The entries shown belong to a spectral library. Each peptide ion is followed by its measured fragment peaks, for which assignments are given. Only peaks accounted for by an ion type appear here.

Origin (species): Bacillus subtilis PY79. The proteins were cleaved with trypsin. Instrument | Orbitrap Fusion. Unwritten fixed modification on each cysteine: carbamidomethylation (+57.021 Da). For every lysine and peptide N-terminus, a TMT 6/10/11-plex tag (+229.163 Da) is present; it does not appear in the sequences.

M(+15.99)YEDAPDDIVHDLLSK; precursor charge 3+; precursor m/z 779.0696
- 102.055 (89) = immonium E
- 110.071 (633) = immonium H
- 136.076 (326) = immonium Y
- 230.171 (992) = whole tag
- 328.115 (472) = int PDD
- 352.163 (124) = int VHD
- 366.178 (101) = int HDL
- 376.277 (920) = y1+
- 377.207 (57) = b1+
- 463.310 (706) = y2+
- 465.246 (55) = int DIVH
- 576.394 (498) = y3+
- 689.479 (556) = y4+
- 720.344 (605) = b4-CH4SO+
- 757.738 (83) = precursor-CH4SO+++
- 784.341 (288) = b4+
- 791.382 (456) = b5-CH4SO+
- 804.507 (779) = y5+
- 855.380 (513) = b5+
- 941.566 (732) = y6+
- 1003.462 (90) = b7-CH4SO+
- 1040.637 (62) = y7+
- 1118.489 (999) = b8-CH4SO+
- 1182.489 (534) = b8+
- 1231.570 (262) = b9-CH4SO+
- 1295.573 (99) = b9+
- 1330.644 (198) = b10-CH4SO+
- 1394.638 (60) = b10+
Estimated confidence: secure, 99%

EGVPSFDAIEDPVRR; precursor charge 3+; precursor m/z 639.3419
- 102.055 (45) = immonium E
- 120.081 (146) = immonium F
- 157.097 (39) = int GV
- 175.119 (190) = y1+
- 185.092 (33) = int PS
- 230.170 (262) = whole tag
- 331.219 (33) = y2+
- 353.230 (46) = int PVR
- 359.213 (49) = b1+
- 416.235 (143) = b2+
- 447.188 (135) = int PSFD
- 487.309 (195) = a3+
- 510.316 (260) = y4-NH3+
- 515.304 (502) = b3+
- 518.226 (37) = int PSFDA
- 527.342 (999) = y4+
- 625.340 (33) = y5-NH3+
- 642.370 (65) = y5+
- 681.379 (71) = b5-H2O+
- 699.389 (147) = b5+
- 754.387 (69) = y6-NH3+
- 771.413 (34) = y6+
- 955.536 (208) = y8+
- 961.485 (231) = b7+
- 1032.522 (108) = b8+
- 1389.678 (85) = b11+
- 1401.713 (102) = y12+
- 1916.016 (293) = precursor+
Estimated confidence: secure, 99%

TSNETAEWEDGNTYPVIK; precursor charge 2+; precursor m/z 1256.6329
- 136.076 (70) = immonium Y
- 159.092 (84) = immonium W
- 169.134 (70) = int PV-CO
- 197.129 (84) = int PV
- 230.171 (731) = whole tag
- 244.093 (27) = int NE
- 255.110 (31) = int GNT-H2O
- 273.121 (33) = int GNT
- 303.224 (83) = a1+
- 331.218 (125) = b1+
- 360.192 (31) = int YPV
- 376.277 (695) = y1+
- 390.256 (39) = a2+
- 418.251 (121) = b2+
- 445.175 (26) = int EWE
- 489.362 (481) = y2+
- 504.298 (68) = a3+
- 532.294 (181) = b3+
- 588.430 (69) = y3+
- 633.342 (252) = a4+
- 661.337 (407) = b4+
- 685.483 (999) = y4+
- 734.390 (125) = a5+
- 744.373 (54) = b5-H2O+
- 762.385 (324) = b5+
- 805.428 (97) = a6+
- 815.414 (65) = b6-H2O+
- 833.423 (340) = b6+
- 848.546 (189) = y5+
- 934.469 (160) = a7+
- 944.458 (59) = b7-H2O+
- 945.446 (41) = b7-NH3+
- 949.593 (64) = y6+
- 962.464 (707) = b7+
- 1120.544 (78) = a8+
- 1120.670 (49) = y8+
- 1148.545 (106) = b8+
- 1277.588 (69) = b9+
- 1392.613 (136) = b10+
- 1563.683 (57) = b12+
Estimated confidence: secure, 99%

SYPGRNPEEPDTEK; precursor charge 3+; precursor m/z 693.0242
- 230.170 (999) = whole tag
- 289.208 (106) = a1+
- 317.203 (281) = b1+
- 356.146 (73) = int PEE
- 376.277 (515) = y1+
- 444.233 (77) = b6-NH3++
- 452.271 (172) = a2+
- 452.746 (106) = b6++
- 480.267 (407) = b2+
- 505.320 (149) = y2+
- 606.368 (394) = y3+
- 634.348 (119) = b4+
- 721.397 (171) = y4+
- 773.418 (205) = b5-NH3+
- 790.442 (256) = b5+
- 799.409 (117) = y12++
- 818.448 (729) = y5+
- 887.460 (428) = b6-NH3+
- 947.490 (86) = y6+
- 1130.582 (208) = b8+
- 1173.584 (118) = y8+
- 1259.630 (398) = b9+
- 1471.705 (440) = b11+
Estimated confidence: secure, 99%

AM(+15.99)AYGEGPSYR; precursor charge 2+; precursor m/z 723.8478
- 136.076 (296) = immonium Y
- 175.119 (403) = y1+
- 230.171 (675) = whole tag
- 242.114 (60) = int GPS
- 273.213 (488) = a1+
- 301.208 (418) = b1+
- 321.156 (190) = y2-NH3+
- 338.183 (115) = y2+
- 384.245 (273) = b2-CH4SO+
- 455.283 (292) = b3-CH4SO+
- 505.241 (176) = y4-NH3+
- 519.279 (53) = b3+
- 522.268 (112) = y4+
- 562.263 (291) = y5-NH3+
- 579.290 (999) = y5+
- 618.345 (257) = b4-CH4SO+
- 675.367 (344) = b5-CH4SO+
- 690.322 (124) = y6-H2O+
- 748.327 (107) = y7-NH3+
- 765.354 (241) = y7+
- 804.410 (567) = b6-CH4SO+
- 861.431 (481) = b7-CH4SO+
- 868.408 (78) = b6+
- 911.391 (101) = y8-NH3+
- 925.430 (127) = b7+
- 928.416 (285) = y8+
- 999.453 (486) = y9+
- 1045.515 (134) = b9-CH4SO+
- 1082.490 (516) = y10-CH4SO+
- 1446.691 (176) = precursor+
Estimated confidence: secure, 99%